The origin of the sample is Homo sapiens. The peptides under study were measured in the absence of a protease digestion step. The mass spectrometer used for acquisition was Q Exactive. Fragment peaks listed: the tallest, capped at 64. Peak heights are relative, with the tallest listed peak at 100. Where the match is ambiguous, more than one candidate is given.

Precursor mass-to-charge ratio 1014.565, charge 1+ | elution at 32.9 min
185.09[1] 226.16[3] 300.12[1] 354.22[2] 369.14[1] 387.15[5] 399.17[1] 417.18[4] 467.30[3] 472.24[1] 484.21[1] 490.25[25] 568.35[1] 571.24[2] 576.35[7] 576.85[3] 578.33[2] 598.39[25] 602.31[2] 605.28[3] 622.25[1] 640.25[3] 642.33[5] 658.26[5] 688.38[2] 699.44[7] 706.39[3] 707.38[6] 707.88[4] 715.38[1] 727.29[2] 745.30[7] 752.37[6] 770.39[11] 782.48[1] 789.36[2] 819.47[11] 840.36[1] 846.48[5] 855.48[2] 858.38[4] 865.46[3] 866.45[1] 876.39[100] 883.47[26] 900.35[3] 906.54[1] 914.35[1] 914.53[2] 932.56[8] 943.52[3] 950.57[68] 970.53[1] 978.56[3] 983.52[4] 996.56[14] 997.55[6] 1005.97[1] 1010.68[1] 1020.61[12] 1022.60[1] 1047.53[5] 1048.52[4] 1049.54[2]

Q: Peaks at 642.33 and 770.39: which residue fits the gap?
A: The residue matching the gap of 128.06 is glutamine (Q), residue mass 128.06.

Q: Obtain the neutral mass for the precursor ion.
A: 1013.558 Da, obtained as 1 × (m/z − 1.00728).

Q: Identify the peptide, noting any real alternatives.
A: {"APM(+15.99)TPKQIL": "very strong, 99%"}

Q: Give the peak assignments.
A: 354.22 is int. PKQ, 399.17 is b4-H2O, 417.18 is b4, 467.30 is int. PKQI, 578.33 is b6-CH4SO, 598.39 is y5, 642.33 is b6, 699.44 is y6, 706.39 is b7-CH4SO, 752.37 is b7-H2O, 770.39 is b7, 782.48 is y7-CH4SO, 819.47 is b8-CH4SO, 846.48 is y7, 865.46 is b8-H2O, 866.45 is b8-NH3, 883.47 is b8, 943.52 is y8, 950.57 is p-CH4SO, 996.56 is p-H2O, 997.55 is p-NH3